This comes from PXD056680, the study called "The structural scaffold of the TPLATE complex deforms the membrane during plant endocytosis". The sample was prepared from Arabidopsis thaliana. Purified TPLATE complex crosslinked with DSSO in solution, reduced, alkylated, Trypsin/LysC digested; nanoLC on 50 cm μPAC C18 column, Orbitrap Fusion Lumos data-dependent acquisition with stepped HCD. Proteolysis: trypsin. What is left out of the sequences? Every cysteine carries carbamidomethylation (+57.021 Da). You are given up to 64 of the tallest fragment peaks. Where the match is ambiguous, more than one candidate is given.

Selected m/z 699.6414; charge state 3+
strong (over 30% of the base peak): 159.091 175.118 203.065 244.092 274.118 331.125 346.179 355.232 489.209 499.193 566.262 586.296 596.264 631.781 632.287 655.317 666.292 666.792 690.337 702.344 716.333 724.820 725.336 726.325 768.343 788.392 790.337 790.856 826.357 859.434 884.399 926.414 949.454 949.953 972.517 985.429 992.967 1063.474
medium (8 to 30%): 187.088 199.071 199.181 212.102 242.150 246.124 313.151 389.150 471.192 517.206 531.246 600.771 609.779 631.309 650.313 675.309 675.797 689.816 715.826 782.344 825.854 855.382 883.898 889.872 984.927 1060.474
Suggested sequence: GADSWMAVESHAAEHQASVN
How sure: firm
Chemical formula: C87H129N27O32S; Calculated monoisotopic mass: 2095.9018 Da; Explained intensity: 41%; Bond coverage: 12 of 19; From protein: (thale cress) hypothetical protein (AXX17_At5g56720, A0A178UDG0); Order taken from the database: G1-A2, V8-S10, A13-E14, Q16-A17, S18-N20
Assignments: 655.317 (y6), 855.382 (y8), 926.414 (y9), 1063.474 (y10), 689.816 (y13 2+), 725.336 (y14 2+), 790.856 (y15 2+), 883.898 (y16 2+), 984.927 (y18 2+), 244.092 (b3), 331.125 (b4), 517.206 (b5), 790.337 (b15 2+), 889.872 (b17 2+), 631.781 (y12-NH3 2+), 716.333 (y14-H2O 2+), 782.344 (y15-NH3 2+), 499.193 (b5-H2O), 489.209 (a5), 159.091 (imm(W)), 632.287 (y12-NH3 2+ iso1), 884.399 (y16 2+ iso1), 985.429 (y18 2+ iso1)